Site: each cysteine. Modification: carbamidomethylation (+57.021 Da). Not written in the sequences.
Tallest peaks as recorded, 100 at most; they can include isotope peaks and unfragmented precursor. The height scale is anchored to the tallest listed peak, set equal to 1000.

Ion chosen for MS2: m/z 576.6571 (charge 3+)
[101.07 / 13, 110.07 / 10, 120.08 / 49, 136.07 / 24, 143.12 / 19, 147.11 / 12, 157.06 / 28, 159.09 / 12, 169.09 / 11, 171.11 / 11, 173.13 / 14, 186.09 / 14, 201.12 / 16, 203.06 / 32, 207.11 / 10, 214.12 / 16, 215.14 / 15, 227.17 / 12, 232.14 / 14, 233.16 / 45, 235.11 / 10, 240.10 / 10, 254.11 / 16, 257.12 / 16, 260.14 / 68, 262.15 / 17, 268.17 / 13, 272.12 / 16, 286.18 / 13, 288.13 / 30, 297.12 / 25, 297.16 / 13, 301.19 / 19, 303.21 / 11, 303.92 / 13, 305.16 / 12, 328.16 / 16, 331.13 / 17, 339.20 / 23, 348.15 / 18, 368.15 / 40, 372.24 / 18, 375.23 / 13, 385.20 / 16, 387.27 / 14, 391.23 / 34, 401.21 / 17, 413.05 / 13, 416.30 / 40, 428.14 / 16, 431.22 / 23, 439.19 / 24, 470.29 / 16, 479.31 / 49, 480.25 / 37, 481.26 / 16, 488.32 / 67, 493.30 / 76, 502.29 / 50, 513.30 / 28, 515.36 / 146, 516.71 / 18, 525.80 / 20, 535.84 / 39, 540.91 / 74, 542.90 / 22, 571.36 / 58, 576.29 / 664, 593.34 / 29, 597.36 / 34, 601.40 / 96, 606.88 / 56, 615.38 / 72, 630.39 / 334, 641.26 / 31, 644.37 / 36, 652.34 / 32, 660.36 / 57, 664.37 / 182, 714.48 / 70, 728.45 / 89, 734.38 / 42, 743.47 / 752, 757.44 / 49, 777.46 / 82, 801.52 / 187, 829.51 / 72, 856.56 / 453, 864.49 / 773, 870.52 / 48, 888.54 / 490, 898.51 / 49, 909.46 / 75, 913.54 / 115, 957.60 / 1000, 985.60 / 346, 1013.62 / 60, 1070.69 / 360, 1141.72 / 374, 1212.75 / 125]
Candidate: SDQNAAALTILDVIRK
Confidence: very strong
PTMs: none; Chemical formula: C74H130N22O25; Error: -4.8 ppm; Matched intensity: 54%; Bonds covered: 13 of 15; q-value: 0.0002; Protein: Uncharacterized protein (PPAR00522_LOCUS5650, A0A7S0YCV8); Stretches of unproven order: S1-D2, N4-A5
Ions assigned: 147.11 is y1, 303.21 is y2, 416.30 is y3, 515.36 is y4, 630.39 is y5, 743.47 is y6, 372.24 is y6++, 856.56 is y7, 957.60 is y8, 479.31 is y8++, 1070.69 is y9, 535.84 is y9++, 1141.72 is y10, 571.36 is y10++, 1212.75 is y11, 606.88 is y11++, 203.06 is b2, 331.13 is b3, 286.18 is y2-NH3, 470.29 is y8-H2O++, 428.14 is b4-NH3, 641.26 is b7-NH3, 864.49 is prec++, 186.09 is int. NA, 214.12 is int. AAA, 215.14 is int. LT, 227.17 is int. IL, 257.12 is int. NAA, 328.16 is int. NAAA, 101.07 is imm. Q

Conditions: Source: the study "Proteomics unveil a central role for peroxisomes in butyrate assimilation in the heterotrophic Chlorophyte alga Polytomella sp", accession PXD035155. This one is from Polytomella sp. SAG 198.80. Protease: trypsin. The instrument used was Q Exactive HF.